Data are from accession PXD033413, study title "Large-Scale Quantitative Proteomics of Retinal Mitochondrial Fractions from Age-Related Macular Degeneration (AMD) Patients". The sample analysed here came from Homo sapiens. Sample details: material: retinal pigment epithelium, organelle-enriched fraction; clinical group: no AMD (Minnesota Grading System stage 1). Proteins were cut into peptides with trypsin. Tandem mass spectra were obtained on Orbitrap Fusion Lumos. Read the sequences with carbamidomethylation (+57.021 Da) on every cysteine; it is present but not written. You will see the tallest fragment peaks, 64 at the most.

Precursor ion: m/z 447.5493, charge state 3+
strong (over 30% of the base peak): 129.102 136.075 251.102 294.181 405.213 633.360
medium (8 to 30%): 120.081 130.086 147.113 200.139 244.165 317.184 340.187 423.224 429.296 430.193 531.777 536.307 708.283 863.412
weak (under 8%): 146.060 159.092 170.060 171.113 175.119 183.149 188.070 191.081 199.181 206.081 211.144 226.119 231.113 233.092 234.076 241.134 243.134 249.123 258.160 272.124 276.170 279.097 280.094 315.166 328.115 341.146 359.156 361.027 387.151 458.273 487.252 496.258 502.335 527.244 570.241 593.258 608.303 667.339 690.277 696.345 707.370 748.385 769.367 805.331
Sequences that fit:
- DYAKDDPLEFK (confidence 99%)
Mods: none; Chemical formula: C61H89N13O21; Precursor error: -2.6 ppm; Cleavages seen: 9 of 10
Fragment ions:
120.081 imm F
129.102 y1-H2O
130.086 y1-NH3
136.075 imm Y
147.113 y1
183.149 int PL-CO
200.139 int AK
211.144 int PL
243.134 int LE
251.102 a2
276.170 y2-H2O
279.097 b2
294.181 y2
315.166 int AKD
317.184 y5++
328.115 int DDP
340.187 int PLE
359.156 int KDD
405.213 y3-H2O
423.224 y3
430.193 int AKDD
487.252 y8-H2O++
496.258 y8++
531.777 y9++
536.307 y4
593.258 b5
633.360 y5
690.277 b6-H2O
708.283 b6
748.385 y6
805.331 b7
863.412 y7